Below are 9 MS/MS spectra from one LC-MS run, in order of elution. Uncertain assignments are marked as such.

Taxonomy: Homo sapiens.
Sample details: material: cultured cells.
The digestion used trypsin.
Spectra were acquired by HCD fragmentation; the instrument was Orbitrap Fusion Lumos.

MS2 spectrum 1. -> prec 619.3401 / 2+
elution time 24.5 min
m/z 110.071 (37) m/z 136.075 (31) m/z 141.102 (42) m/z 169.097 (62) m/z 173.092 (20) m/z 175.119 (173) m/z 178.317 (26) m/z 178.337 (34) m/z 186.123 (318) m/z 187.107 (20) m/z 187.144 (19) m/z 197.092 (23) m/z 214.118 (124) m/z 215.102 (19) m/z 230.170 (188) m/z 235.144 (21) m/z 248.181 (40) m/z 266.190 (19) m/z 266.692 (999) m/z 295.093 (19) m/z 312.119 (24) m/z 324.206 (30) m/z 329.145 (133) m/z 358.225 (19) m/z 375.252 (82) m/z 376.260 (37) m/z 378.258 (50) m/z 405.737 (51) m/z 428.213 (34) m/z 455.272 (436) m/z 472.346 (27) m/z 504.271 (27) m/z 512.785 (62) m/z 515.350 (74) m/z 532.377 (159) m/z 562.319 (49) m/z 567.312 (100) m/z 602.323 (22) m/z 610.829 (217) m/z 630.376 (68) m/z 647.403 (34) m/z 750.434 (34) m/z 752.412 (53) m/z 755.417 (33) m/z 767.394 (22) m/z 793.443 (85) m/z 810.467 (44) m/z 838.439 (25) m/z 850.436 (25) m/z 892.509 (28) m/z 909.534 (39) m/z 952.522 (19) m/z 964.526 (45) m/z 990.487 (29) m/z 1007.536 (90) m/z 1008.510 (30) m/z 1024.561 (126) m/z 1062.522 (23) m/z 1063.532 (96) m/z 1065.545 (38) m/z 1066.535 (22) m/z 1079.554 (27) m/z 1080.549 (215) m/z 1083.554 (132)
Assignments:
  175.12 y1 +R
  532.38 y2 +K(tmt)
  647.40 y3 +D
  810.47 y4 +Y
  405.74 y4 2+
  909.53 y5 +V
  455.27 y5 2+
  1024.56 y6 +D
  512.79 y6 2+
  562.32 y7 2+ +V
  214.12 b2 +NV
  329.15 b3 +D
  428.21 b4 +V
  515.35 y2-NH3
  630.38 y3-NH3
  793.44 y4-NH3
  892.51 y5-NH3
  1007.54 y6-NH3
  504.27 y6-NH3 2+
  197.09 b2-NH3
  312.12 b3-NH3
  186.12 a2
  610.83 precursor-NH3 2+
  187.11 VD-CO internal
  215.10 VD internal
  136.08 Imm-Y
  230.17 whole tag
ID: NVDVYDK(tmt)R
Estimated confidence: secure
Could also be: none found
Formula: C51[13C]4H89N14[15N]O17; Organism: Homo sapiens

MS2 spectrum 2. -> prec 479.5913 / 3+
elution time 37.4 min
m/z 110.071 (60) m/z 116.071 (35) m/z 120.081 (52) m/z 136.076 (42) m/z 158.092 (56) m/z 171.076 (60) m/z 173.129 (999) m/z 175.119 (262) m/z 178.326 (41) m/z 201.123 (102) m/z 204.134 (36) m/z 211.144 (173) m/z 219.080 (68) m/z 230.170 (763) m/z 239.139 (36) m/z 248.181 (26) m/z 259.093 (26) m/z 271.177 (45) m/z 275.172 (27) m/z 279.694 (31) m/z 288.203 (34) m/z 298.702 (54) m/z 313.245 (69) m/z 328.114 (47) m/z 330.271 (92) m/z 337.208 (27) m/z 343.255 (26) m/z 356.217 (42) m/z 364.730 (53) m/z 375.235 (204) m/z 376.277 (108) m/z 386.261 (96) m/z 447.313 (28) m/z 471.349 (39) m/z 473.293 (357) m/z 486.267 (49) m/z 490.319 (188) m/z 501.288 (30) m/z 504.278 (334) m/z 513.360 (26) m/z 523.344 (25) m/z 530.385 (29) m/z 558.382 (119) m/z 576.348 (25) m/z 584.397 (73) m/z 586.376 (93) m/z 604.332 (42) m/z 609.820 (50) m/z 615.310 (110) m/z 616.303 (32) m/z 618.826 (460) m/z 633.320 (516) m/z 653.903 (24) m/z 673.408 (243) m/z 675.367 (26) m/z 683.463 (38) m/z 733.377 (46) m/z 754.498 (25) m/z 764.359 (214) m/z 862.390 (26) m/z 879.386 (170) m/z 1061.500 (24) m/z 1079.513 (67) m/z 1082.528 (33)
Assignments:
  175.12 y1 +R
  288.20 y2 +I
  375.24 y3 +S
  504.28 y4 +E
  633.32 y5 +E
  764.36 y6 +M
  879.39 y7 +D
  618.83 y8 2+ +K(tmt)
  675.37 y9 2+ +L
  201.12 b2 +SL
  558.38 b3 +K(tmt)
  279.69 b3 2+
  673.41 b4 +D
  337.21 b4 2+
  158.09 y1-NH3
  271.18 y2-NH3
  486.27 y4-H2O
  615.31 y5-H2O
  609.82 y8-H2O 2+
  173.13 a2
  530.39 a3
  259.09 EE internal
  471.35 LK(tmt) internal
  473.29 K(tmt)D internal
  586.38 LK(tmt)D internal
  604.33 K(tmt)DM internal
  733.38 K(tmt)DME internal
  230.17 whole tag
ID: SLK(tmt)DMEESIR
Estimated confidence: secure
Could also be: none found
Formula: C57[13C]4H106N15[15N]O21S; Organism: Homo sapiens

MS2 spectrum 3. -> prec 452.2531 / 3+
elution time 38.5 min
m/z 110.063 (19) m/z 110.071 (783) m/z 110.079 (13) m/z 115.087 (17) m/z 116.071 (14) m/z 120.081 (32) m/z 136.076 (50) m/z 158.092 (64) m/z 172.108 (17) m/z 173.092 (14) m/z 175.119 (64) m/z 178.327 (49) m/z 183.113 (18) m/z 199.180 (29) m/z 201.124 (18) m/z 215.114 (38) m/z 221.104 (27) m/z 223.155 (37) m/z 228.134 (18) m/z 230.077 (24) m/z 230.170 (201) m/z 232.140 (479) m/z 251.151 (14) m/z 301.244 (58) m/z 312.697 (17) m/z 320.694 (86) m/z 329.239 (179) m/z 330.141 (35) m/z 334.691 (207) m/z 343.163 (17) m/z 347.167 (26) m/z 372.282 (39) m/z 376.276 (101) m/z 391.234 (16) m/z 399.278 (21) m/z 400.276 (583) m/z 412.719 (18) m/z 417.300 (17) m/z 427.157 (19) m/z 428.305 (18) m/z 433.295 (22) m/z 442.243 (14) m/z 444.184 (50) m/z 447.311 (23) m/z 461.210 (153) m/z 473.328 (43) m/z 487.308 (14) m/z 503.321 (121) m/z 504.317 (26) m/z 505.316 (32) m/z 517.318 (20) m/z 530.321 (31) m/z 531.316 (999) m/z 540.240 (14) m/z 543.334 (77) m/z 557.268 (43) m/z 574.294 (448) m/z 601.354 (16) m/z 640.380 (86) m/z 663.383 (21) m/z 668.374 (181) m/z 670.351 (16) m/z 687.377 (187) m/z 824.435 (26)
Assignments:
  175.12 y1 +R
  232.14 y2 +G
  347.17 y3 +N(deam)
  461.21 y4 +N
  574.29 y5 +L
  687.38 y6 +I
  824.44 y7 +H
  412.72 y7 2+
  329.24 b1 +(tmt)-V
  400.28 b2 +A
  531.32 b3 +M
  668.37 b4 +H
  334.69 b4 2+
  391.23 b5 2+ +I
  158.09 y1-NH3
  215.11 y2-NH3
  330.14 y3-NH3
  444.18 y4-NH3
  557.27 y5-NH3
  670.35 y6-NH3
  301.24 a1
  372.28 a2
  503.32 a3
  640.38 a4
  223.16 HI-CO internal
  228.13 LN internal
  230.08 NN(deam) internal
  251.15 HI internal
  343.16 LNN(deam) internal
  110.07 Imm-H
  230.17 whole tag
ID: (tmt)-VAMHILNN(deam)GR
Estimated confidence: secure
Could also be: none found
Formula: C55[13C]4H100N17[15N]O16S; Organism: Homo sapiens

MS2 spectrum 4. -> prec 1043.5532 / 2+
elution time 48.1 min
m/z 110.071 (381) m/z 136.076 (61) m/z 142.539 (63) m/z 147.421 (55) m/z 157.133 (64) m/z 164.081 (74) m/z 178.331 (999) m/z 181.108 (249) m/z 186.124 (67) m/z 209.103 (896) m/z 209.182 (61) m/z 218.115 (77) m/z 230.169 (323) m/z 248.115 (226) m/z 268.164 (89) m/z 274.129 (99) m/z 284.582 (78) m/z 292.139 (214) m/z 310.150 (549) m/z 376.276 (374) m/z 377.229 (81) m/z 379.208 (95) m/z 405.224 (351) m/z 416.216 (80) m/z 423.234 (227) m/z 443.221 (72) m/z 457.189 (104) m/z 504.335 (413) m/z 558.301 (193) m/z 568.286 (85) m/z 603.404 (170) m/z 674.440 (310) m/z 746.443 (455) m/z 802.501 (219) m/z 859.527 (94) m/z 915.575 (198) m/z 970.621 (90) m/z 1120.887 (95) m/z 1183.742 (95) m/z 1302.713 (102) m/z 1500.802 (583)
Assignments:
  376.28 y1 +K(tmt)
  504.34 y2 +Q
  603.40 y3 +V
  674.44 y4 +A
  802.50 y5 +Q
  915.58 y6 +L
  1302.71 y9 +EEE
  1500.80 y11 +PT
  209.10 b2 +HA
  310.15 b3 +T
  423.23 b4 +I
  292.14 b3-H2O
  405.22 b4-H2O
  568.29 b5-H2O
  181.11 a2
  457.19 PTEE internal
  110.07 Imm-H
  136.08 Imm-Y
  230.17 whole tag
ID: HATIYPTEEELQAVQK(tmt)
Estimated confidence: secure
Could also be: none found
Formula: C90[13C]4H149N22[15N]O30; Organism: Homo sapiens

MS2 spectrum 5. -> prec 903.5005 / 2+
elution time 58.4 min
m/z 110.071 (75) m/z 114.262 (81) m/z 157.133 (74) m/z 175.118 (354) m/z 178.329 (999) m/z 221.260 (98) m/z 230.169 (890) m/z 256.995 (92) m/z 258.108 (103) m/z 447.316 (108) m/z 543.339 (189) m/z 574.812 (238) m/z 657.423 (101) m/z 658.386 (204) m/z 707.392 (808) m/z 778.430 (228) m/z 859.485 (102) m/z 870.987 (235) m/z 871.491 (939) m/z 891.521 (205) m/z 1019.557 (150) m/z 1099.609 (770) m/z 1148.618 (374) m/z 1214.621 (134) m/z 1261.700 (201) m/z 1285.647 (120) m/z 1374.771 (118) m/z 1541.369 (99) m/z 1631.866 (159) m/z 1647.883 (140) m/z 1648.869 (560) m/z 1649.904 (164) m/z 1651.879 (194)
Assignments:
  175.12 y1 +R
  658.39 y5
  1099.61 y9
  1214.62 y10 +D
  707.39 b4
  778.43 b5 +A
  891.52 b6 +L
  1019.56 b7 +Q
  1148.62 b8 +E
  574.81 b8 2+
  1261.70 b9 +I
  1374.77 b10 +I
  1631.87 b12 +QE
  258.11 QE internal
  230.17 whole tag
ID: K(tmt)YADALQEIIQER
Estimated confidence: favoured
Could also be: (tmt)-KYADALQEIIQER (outside chance)
Organism: Homo sapiens

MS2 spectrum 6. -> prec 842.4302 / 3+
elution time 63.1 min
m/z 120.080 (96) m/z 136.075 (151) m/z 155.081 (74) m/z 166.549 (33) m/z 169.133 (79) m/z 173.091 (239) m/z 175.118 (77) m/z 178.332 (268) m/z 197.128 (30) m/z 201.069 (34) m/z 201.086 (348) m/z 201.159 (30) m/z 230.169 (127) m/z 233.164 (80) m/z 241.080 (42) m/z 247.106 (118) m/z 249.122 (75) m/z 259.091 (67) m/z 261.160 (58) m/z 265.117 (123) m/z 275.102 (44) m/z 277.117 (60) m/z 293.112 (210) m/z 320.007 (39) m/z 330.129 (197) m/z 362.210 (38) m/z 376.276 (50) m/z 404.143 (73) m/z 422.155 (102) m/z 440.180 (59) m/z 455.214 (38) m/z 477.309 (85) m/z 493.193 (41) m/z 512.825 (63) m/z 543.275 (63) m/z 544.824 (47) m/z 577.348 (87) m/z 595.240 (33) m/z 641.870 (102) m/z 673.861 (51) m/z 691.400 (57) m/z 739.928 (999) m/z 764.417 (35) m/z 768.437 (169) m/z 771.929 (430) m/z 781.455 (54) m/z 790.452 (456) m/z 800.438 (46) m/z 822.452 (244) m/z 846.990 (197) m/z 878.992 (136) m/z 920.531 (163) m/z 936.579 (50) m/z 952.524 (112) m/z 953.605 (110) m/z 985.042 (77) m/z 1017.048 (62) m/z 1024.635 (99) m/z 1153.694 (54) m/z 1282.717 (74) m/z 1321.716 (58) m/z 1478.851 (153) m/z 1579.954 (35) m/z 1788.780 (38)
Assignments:
  175.12 y1 +R
  544.82 y8 2+
  673.86 y10 2+ +EE
  771.93 y12 2+ +PV
  822.45 y13 2+ +T
  878.99 y14 2+ +L
  952.52 y15 2+ +F
  1017.05 y16 2+ +E
  201.09 b2 +AE
  330.13 b3 +E
  493.19 b4 +Y
  953.61 y7-CH4SO
  512.83 y8-CH4SO 2+
  641.87 y10-CH4SO 2+
  1478.85 y12-CH4SO
  739.93 y12-CH4SO 2+
  790.45 y13-CH4SO 2+
  846.99 y14-CH4SO 2+
  920.53 y15-CH4SO 2+
  985.04 y16-CH4SO 2+
  173.09 a2
  404.14 EEY-H2O internal
  422.16 EEY internal
  440.18 YEF internal
  455.21 PVEE internal
  120.08 Imm-F
  136.08 Imm-Y
  230.17 whole tag
ID: AEEYEFLTPVEEAPK(tmt)GM(ox)LAR
Estimated confidence: secure
Could also be: none found
Formula: C110[13C]4H178N25[15N]O36S; Organism: Homo sapiens

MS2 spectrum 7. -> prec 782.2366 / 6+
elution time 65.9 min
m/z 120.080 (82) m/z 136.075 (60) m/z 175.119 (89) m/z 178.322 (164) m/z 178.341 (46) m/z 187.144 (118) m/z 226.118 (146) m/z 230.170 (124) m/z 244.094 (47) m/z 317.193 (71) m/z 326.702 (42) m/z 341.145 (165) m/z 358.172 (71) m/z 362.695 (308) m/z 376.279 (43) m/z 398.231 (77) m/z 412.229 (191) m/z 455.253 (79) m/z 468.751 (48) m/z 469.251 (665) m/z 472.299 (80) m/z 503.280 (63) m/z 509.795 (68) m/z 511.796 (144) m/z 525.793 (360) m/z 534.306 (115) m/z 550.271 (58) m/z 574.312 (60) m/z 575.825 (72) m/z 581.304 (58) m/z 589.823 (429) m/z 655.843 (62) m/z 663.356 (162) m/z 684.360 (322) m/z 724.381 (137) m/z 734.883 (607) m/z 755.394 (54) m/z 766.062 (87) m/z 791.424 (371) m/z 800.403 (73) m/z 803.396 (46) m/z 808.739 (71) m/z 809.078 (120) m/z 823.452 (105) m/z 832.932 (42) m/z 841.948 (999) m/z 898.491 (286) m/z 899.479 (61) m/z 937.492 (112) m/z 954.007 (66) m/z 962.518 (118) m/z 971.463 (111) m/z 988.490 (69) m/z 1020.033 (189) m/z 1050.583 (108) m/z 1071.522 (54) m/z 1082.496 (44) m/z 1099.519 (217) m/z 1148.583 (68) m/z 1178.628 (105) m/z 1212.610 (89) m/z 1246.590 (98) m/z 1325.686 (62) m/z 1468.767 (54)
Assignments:
  175.12 y1 +R
  317.19 y3 +AA
  509.80 y7 2+
  574.31 y8 2+ +E
  655.84 y9 2+ +Y
  684.36 y10 2+ +G
  1468.77 y11 +T
  734.88 y11 2+
  791.42 y12 2+ +I
  841.95 y13 2+ +T
  898.49 y14 2+ +I
  962.52 y15 2+ +Q
  1020.03 y16 2+ +D
  755.39 y18 3+ +PQ
  472.30 b2 +(tmt)-LE
  724.38 b4 +HD
  362.70 b4 2+
  823.45 b5 +V
  412.23 b5 2+
  937.49 b6 +N
  469.25 b6 2+
  1050.58 b7 +I
  525.79 b7 2+
  1178.63 b8 +Q
  589.82 b8 2+
  663.36 b9 2+ +F
  1148.58 b16 2+
  766.06 b16 3+
  1212.61 b17 2+ +Q
  808.74 b17 3+
  954.01 y15-NH3 2+
  581.30 b8-NH3 2+
  226.12 QP internal
  244.09 QD internal
  341.15 PQD internal
  800.40 PDK(tmt)DD internal
  120.08 Imm-F
  136.08 Imm-Y
  230.17 whole tag
  809.08 b17 3+ 13C
ID: (tmt)-LEHDVNIQFPDK(tmt)DDGNQPQDQITITGYEK(tmt)NTEAAR as its M+1 isotope
Estimated confidence: secure
Could also be: none found
Formula: C194[13C]12H323N52[15N]3O69; Organism: Homo sapiens

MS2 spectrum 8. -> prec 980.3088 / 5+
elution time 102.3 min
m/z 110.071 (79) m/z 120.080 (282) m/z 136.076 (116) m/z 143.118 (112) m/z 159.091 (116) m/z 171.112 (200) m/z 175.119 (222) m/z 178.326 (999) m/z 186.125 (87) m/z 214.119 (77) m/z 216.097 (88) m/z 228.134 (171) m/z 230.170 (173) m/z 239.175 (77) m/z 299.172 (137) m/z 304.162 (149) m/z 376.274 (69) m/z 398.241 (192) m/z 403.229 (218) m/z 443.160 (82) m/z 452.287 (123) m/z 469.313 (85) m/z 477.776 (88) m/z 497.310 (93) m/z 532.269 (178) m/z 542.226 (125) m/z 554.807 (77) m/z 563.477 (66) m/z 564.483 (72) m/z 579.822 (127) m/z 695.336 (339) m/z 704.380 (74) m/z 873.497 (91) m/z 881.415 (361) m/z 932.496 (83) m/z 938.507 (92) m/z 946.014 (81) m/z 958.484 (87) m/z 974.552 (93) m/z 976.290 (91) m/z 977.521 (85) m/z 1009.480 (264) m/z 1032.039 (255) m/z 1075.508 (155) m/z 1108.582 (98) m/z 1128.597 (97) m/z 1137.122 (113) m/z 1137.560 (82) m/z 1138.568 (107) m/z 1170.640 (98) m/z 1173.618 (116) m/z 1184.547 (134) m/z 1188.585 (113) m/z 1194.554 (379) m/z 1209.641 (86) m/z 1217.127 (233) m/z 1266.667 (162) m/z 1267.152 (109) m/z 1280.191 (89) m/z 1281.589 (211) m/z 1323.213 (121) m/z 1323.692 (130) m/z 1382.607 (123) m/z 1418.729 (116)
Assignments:
  175.12 y1 +R
  304.16 y2 +E
  403.23 y3 +V
  532.27 y4 +E
  695.34 y5 +Y
  881.42 y6 +W
  1009.48 y7 +Q
  1194.55 y9 +GQ
  1281.59 y10 +S
  1323.69 y30 3+
  171.11 b2 +VA
  398.24 b4 +LN
  497.31 b5 +V
  1280.19 b20 2+
  1170.64 b18-NH3 2+
  143.12 a2
  469.31 a5
  186.13 NV-CO internal
  214.12 NV internal
  216.10 NT internal
  228.13 LN internal
  299.17 ALN internal
  120.08 Imm-F
  136.08 Imm-Y
  159.09 Imm-W
  230.17 whole tag
ID: VALNVSC(cam)ANLLDK(tmt)DIGSK(tmt)SDPLC(cam)VLFLNTSGQQWYEVER
Estimated confidence: probable
Could also be: none found
Formula: C210[13C]8H348N54[15N]2O67S2; Organism: Homo sapiens

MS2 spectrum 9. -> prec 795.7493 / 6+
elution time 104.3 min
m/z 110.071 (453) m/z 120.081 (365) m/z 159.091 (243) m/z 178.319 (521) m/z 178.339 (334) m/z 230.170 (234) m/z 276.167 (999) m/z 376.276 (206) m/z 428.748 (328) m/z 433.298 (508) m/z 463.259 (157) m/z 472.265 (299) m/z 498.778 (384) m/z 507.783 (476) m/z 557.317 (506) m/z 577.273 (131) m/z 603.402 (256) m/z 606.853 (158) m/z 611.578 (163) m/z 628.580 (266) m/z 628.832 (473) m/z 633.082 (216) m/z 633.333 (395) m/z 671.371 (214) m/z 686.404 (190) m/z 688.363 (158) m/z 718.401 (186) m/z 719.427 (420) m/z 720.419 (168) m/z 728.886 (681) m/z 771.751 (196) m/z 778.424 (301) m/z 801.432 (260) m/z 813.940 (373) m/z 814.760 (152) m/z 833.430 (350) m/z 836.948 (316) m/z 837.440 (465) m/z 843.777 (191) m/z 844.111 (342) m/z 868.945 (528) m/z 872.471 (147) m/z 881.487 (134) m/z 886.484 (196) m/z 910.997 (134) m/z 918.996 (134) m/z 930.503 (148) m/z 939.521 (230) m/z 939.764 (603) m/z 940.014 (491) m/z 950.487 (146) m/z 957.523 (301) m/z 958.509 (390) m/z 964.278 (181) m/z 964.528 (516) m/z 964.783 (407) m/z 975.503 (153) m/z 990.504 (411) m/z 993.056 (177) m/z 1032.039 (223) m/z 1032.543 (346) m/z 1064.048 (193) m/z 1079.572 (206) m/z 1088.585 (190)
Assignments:
  276.17 y2 +TR
  577.27 y4 +WD
  950.49 y7 +LM(ox)I
  718.40 y9 2+ +QK(tmt)
  833.43 y11 2+ +DD
  868.95 y12 2+ +A
  990.50 y15 2+ +GSV
  1064.05 y16 2+ +F
  719.43 b5
  428.75 b6 2+ +H
  472.27 b7 2+ +S
  507.78 b8 2+ +A
  557.32 b9 2+ +V
  606.85 b10 2+ +V
  671.37 b11 2+ +E
  728.89 b12 2+ +D
  778.42 b13 2+ +V
  813.94 b14 2+ +A
  975.50 b16 2+ +WH
  1032.04 b17 2+ +L
  688.36 b17 3+
  1088.59 b18 2+ +L
  771.75 b19 3+ +H
  814.76 b20 3+ +E
  843.78 b21 3+ +S
  930.50 b23 3+ +LF
  886.48 y7-CH4SO
  686.40 y9-CH4SO 2+
  801.43 y11-CH4SO 2+
  836.95 y12-CH4SO 2+
  958.51 y15-CH4SO 2+
  463.26 b7-H2O 2+
  498.78 b8-H2O 2+
  1079.57 b18-H2O 2+
  110.07 Imm-H
  120.08 Imm-F
  159.09 Imm-W
  230.17 whole tag
  844.11 b21 3+ 13C
  1032.54 b17 2+ 13C
ID: (tmt)-AIFTGHSAVVEDVAWHLLHESLFGSVADDQK(tmt)LM(ox)IWDTR as its M+1 isotope
Estimated confidence: secure
Could also be: none found
Formula: C211[13C]8H333N53[15N]2O62S; Organism: Homo sapiens